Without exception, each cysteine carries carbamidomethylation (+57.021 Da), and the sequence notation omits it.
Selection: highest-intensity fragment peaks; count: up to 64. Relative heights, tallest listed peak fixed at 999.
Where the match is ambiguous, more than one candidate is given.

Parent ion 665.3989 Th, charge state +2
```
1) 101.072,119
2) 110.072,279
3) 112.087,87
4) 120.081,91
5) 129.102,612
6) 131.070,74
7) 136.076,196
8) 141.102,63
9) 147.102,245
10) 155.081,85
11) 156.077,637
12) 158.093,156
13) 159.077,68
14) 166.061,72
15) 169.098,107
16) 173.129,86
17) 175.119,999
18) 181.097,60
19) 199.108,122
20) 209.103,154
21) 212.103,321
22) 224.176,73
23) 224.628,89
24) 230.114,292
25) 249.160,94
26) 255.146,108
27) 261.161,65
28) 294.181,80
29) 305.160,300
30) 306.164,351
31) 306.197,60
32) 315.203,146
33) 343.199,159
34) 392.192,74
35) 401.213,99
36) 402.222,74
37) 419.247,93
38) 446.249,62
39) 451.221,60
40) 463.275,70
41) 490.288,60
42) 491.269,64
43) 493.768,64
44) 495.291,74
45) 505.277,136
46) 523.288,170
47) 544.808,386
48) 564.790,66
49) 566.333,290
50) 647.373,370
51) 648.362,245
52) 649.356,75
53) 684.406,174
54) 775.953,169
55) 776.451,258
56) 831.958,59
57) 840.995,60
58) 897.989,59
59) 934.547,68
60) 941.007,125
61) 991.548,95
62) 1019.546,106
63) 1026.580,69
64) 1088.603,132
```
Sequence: KLPGGPTLPLTVH
Match confidence: firm, 99%
Other contenders: n/a
Calculated mass: 1328.7816 Da
Matched intensity: 20%
Bond coverage: 6 of 12
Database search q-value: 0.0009
Precursor neutral mass: 1328.783 Da
Order taken from the database: K1-L2, G5-L8, P9-T11
Interpreted peaks:
```
1) 101.072,119 ?
2) 110.072,279 imm(H)
3) 112.087,87 ?
4) 120.081,91 ?
5) 129.102,612 ?
6) 131.070,74 ?
7) 136.076,196 ?
8) 141.102,63 ?
9) 147.102,245 ?
10) 155.081,85 ?
11) 156.077,637 y1
12) 158.093,156 ?
13) 159.077,68 ?
14) 166.061,72 ?
15) 169.098,107 ?
16) 173.129,86 ?
17) 175.119,999 ?
18) 181.097,60 ?
19) 199.108,122 ?
20) 209.103,154 ?
21) 212.103,321 ?
22) 224.176,73 b2-H2O
23) 224.628,89 ?
24) 230.114,292 ?
25) 249.160,94 ?
26) 255.146,108 y2
27) 261.161,65 ?
28) 294.181,80 ?
29) 305.160,300 ?
30) 306.164,351 ?
31) 306.197,60 ?
32) 315.203,146 ?
33) 343.199,159 ?
34) 392.192,74 ?
35) 401.213,99 ?
36) 402.222,74 ?
37) 419.247,93 ?
38) 446.249,62 ?
39) 451.221,60 ?
40) 463.275,70 ?
41) 490.288,60 ?
42) 491.269,64 ?
43) 493.768,64 ?
44) 495.291,74 ?
45) 505.277,136 ?
46) 523.288,170 ?
47) 544.808,386 y11++
48) 564.790,66 ?
49) 566.333,290 y5
50) 647.373,370 ?
51) 648.362,245 ?
52) 649.356,75 ?
53) 684.406,174 ?
54) 775.953,169 ?
55) 776.451,258 ?
56) 831.958,59 ?
57) 840.995,60 ?
58) 897.989,59 ?
59) 934.547,68 y9
60) 941.007,125 ?
61) 991.548,95 y10
62) 1019.546,106 ?
63) 1026.580,69 ?
64) 1088.603,132 y11
```

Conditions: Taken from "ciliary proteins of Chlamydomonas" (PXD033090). The sample under study is from Chlamydomonas reinhardtii. Sample conditions: strain: 21gr (CC-1690, mt+); genotype: wild type; material: cilia. Proteins were subjected to digestion with trypsin. Instrument = Q Exactive HF; fragmentation = HCD.